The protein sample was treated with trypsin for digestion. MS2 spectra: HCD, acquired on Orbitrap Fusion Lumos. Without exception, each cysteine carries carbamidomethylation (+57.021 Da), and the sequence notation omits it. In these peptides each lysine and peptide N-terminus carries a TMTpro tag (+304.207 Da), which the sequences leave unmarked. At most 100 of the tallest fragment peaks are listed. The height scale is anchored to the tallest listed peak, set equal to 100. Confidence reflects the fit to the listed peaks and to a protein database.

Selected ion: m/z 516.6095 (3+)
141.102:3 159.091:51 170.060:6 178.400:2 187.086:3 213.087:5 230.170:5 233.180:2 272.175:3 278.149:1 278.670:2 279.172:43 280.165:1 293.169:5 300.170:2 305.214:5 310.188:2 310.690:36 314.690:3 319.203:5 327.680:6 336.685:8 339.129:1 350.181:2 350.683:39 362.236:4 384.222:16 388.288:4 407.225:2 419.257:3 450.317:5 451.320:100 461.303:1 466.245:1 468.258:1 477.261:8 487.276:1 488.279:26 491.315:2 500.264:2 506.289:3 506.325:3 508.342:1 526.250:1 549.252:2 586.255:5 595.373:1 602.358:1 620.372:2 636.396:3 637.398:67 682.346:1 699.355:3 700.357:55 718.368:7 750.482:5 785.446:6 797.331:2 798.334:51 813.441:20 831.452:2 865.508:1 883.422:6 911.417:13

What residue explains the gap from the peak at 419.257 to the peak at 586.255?
gap=166.998; residue=serine (S) with phosphorylation; residue mass=166.998

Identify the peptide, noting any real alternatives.
GGS[Phospho]PDLWK (0.99)

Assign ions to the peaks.
451.320 (y1); 637.398 (y2); 319.203 (y2++); 750.482 (y3); 865.508 (y4); 362.236 (b1); 419.257 (b2); 586.255 (b3); 798.334 (b5); 911.417 (b6); 620.372 (y2-NH3); 310.690 (y2-NH3++); 488.279 (b3-H3PO4); 700.357 (b5-H3PO4); 813.441 (b6-H3PO4); 883.422 (a6); 213.087 (internal-PD); 272.175 (internal-LW-CO); 300.170 (internal-LW); 159.091 (Imm-W); 305.214 (whole tag)